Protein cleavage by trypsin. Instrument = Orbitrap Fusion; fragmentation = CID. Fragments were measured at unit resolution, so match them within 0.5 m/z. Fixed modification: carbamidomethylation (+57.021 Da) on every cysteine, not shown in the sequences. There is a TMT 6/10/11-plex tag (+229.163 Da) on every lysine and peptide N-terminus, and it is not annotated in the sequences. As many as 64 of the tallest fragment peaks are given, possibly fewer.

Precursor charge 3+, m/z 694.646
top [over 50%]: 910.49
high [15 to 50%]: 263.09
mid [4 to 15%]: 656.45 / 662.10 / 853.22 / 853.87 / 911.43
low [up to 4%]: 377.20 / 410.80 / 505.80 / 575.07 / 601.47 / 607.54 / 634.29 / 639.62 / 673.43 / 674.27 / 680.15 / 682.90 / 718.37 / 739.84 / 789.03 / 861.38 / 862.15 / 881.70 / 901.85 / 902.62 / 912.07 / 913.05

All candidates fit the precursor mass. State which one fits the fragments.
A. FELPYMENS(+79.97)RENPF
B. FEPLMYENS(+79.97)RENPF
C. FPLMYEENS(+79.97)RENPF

C, namely FPLMYEENS(+79.97)RENPF.

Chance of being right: 98%
Peaks accounted for:
m/z 910.49: b12²⁺
m/z 263.09: y2
m/z 789.03: b10²⁺
m/z 718.37: b4
m/z 682.90: y10²⁺